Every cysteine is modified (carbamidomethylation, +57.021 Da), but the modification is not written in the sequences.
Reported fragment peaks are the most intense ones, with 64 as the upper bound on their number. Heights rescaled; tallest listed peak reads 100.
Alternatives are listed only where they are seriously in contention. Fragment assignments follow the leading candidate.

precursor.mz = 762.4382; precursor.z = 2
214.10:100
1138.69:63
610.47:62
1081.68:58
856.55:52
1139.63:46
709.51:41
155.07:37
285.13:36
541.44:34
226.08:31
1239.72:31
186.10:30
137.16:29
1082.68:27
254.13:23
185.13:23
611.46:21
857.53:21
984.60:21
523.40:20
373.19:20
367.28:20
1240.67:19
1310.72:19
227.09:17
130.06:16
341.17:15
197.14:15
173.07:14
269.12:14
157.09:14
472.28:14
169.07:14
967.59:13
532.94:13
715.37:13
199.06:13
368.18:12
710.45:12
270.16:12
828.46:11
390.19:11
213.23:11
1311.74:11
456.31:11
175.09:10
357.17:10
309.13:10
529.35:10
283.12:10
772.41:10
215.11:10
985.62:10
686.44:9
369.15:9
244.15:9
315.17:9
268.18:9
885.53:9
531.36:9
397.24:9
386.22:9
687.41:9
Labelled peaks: 137.16 [y(1)-H2O], 155.07 [y(1)], 186.10 [a(2)], 197.14 [b(2)-NH3], 214.10 [b(2)], 254.13 [y(2)], 268.18 [b(3)-NH3], 285.13 [b(3)], 367.28 [y(3)], 386.22 [b(4)], 523.40 [y(5)], 541.44 [y(10)++], 610.47 [y(6)], 611.46 [y(6) iso1], 709.51 [y(7)], 710.45 [y(7) iso1], 856.55 [y(8)], 857.53 [y(8) iso1], 967.59 [y(9)-NH3], 984.60 [y(9)], 985.62 [y(9) iso1], 1081.68 [y(10)], 1082.68 [y(10) iso1], 1138.69 [y(11)], 1139.63 [y(11) iso1], 1239.72 [y(12)], 1240.67 [y(12) iso1], 1310.72 [y(13)], 1311.74 [y(13) iso1]
ID: VNATGPQFVSGVIVK(+8) (99%)
Modified residues: a heavy SILAC label on K15; Formula: C63[13C]6H114N16[15N]2O20; Calculated mass: 1522.8599 Da; Bonds covered: 12 of 14; Protein: La-related protein 7 (LARP7, Q4G0J3); Species: Homo sapiens; Precursor neutral mass: 1522.862 Da; Order not fixed by the main ion series: V1-N2, G11-V12

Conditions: Sample organism: Homo sapiens. Data were collected on Orbitrap Fusion. Fragment tolerance: 0.5 m/z.